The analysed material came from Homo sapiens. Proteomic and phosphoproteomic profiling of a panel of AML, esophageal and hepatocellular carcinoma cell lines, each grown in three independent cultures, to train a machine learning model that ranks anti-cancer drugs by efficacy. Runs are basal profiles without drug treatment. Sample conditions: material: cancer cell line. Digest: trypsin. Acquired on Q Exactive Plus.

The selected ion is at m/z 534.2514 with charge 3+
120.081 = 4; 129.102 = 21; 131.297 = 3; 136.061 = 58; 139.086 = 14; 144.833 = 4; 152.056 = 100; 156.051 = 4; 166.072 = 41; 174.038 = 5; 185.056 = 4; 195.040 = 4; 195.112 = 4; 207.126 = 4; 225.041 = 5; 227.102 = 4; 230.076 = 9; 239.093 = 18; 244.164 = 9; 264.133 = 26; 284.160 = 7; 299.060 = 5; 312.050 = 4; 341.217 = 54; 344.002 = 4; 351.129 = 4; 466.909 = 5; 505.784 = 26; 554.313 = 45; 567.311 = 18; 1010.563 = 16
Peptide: DNS[Phospho]PPPAFKPEPPK, 90%
PTMs: phosphorylation on S3; Precursor error: -0.7 ppm; Matched intensity: 40%; Backbone bonds with an ion: 6 of 13; From protein: Tight junction protein 2 (TJP2, Q9UDY2); Order not fixed by the main ion series: D1-N2, S3-P4, P6-K9, P10-E11, P13-K14
Fragment assignments:
y2 +PK: 244.164
y3 +P: 341.217
y5 +PE: 567.311
y5++: 284.160
y9: 1010.563
y9++: 505.784
y10++ +P: 554.313
b2 +DN: 230.076
y1-H2O: 129.102
Imm-F: 120.081